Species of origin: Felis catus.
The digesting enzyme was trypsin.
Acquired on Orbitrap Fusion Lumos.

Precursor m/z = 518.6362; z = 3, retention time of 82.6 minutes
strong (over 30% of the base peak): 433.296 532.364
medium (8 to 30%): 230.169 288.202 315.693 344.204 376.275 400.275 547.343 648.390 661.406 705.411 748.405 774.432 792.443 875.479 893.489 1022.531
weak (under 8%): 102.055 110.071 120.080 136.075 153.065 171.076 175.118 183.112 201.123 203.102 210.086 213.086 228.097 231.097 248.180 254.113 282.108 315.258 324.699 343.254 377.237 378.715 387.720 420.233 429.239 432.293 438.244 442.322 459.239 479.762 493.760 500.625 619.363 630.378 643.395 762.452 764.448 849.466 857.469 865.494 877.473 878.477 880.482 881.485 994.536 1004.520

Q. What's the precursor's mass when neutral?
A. It comes to 1552.887 Da, via (m/z − 1.00728) × 3.

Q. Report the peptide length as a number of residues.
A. 11 residues.

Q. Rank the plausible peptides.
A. (tmt)-IGFTGSTEVGK(tmt)
P(correct): 0.98
Alternative assignments: nothing close

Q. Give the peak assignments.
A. y2 433.296; y3 532.364; b5 705.411; b8 1022.531; b3 547.343; b7-H2O 875.479; b4 648.390; b6 792.443; y1 376.275; whole tag 230.169; b6-H2O 774.432; y4 661.406; b7 893.489; b2 400.275; immonium E 102.055; b1 343.254; a8 994.536; immonium F 120.080; a6 764.448; y4-H2O 643.395; int(TE) 231.097; b8-H2O 1004.520; a1 315.258; a7 865.494; int(TE-CO) 203.102; y5 762.452; b4-H2O 630.378; int(TE-H2O) 213.086

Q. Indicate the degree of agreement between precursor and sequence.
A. Calc. m/z 518.6362, error +0.1 ppm.